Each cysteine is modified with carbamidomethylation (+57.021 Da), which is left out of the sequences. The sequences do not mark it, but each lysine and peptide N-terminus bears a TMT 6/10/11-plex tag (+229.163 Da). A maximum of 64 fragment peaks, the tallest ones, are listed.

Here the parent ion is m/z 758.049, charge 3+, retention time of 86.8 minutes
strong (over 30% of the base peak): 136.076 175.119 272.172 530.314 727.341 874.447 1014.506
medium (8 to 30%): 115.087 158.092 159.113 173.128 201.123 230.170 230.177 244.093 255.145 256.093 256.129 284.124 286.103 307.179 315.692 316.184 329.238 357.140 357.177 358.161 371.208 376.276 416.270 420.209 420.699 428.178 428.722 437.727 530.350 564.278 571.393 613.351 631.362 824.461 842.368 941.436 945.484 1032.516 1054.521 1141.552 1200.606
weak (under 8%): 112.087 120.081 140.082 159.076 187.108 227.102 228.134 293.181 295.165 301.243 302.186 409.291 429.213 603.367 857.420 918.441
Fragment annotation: 175.119 -> y1, 272.172 -> y2, 564.278 -> y4, 727.341 -> y5, 842.368 -> y6, 941.436 -> y7, 1054.521 -> y8, 1141.552 -> y9, 329.238 -> b1, 416.270 -> b2, 530.314 -> b3, 631.362 -> b4, 874.447 -> b6, 945.484 -> b7, 1032.516 -> b8, 158.092 -> y1-NH3, 255.145 -> y2-NH3, 613.351 -> b4-H2O, 857.420 -> b6-NH3, 1014.506 -> b8-H2O, 1200.606 -> b10-H2O, 301.243 -> a1, 603.367 -> a4, 159.076 -> internal-AS, 159.113 -> internal-SV-CO, 173.128 -> internal-SI-CO, 187.108 -> internal-SV, 201.123 -> internal-SI, 227.102 -> internal-EP, 244.093 -> internal-QD, 112.087 -> imm R-NH3, 136.076 -> imm Y, 230.170 -> intact tag
Best hit: VSNTQDASVSIVDYYEPR, 99%
Mods: only the fixed ones
Chemical formula: C96[13C]4H155N24[15N]O35
Matched intensity: 70%
Bond coverage: 15 of 17
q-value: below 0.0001
Source protein: CD109 antigen (CD109, Q6YHK3)
Position in protein: 1371-1388
Observed mass: 2271.125 Da

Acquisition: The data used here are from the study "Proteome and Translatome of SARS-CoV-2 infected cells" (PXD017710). Taxonomy: Homo sapiens. Sample details: run type: fraction series; material: cells; fraction: 2. Peptides were generated by digestion with trypsin. Data were collected with HCD fragmentation on Q Exactive HF.